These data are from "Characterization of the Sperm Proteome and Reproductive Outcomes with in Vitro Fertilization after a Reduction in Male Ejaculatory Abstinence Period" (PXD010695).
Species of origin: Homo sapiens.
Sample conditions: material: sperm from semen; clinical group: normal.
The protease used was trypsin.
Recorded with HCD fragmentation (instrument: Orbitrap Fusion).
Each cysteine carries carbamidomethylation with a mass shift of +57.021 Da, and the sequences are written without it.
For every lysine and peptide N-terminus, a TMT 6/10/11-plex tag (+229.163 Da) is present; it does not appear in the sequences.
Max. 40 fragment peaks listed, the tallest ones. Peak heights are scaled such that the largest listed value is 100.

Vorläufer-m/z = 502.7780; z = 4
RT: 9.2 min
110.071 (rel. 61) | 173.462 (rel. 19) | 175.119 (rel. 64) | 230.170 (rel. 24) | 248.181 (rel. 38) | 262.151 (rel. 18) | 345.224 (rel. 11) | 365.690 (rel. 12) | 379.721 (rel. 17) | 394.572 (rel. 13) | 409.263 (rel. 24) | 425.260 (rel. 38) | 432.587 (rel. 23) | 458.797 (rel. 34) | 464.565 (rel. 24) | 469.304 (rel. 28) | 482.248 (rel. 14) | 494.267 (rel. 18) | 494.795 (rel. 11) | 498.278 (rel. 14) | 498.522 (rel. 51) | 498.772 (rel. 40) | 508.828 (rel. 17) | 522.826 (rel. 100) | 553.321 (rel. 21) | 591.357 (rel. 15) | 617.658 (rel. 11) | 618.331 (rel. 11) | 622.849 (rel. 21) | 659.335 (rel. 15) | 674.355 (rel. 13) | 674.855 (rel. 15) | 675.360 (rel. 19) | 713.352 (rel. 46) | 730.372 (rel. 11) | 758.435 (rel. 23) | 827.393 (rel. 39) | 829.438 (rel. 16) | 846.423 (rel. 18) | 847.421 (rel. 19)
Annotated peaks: y1 (175.119), y3 (425.260), y4 (553.321), y5 (713.352), y6 (827.393), b3(2+) (409.263), b4(2+) (458.797), b5(2+) (522.826), b6(2+) (591.357), b6(3+) (394.572), b7(3+) (432.587), precursor-H2O(4+) (498.278), precursor-NH3(4+) (498.522), H immonium (110.071), cleaved tag (230.170), precursor-NH3(4+)+i (498.772)
Proposed sequence: TKEVQHNCQLHR
Probability: 99%
Other candidates: none found
Formula: C79[13C]8H144N26[15N]2O24S; Precursor mass error: -0.5 ppm; Share of listed intensity explained: 59%; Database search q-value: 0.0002; Neutral mass: 2007.083 Da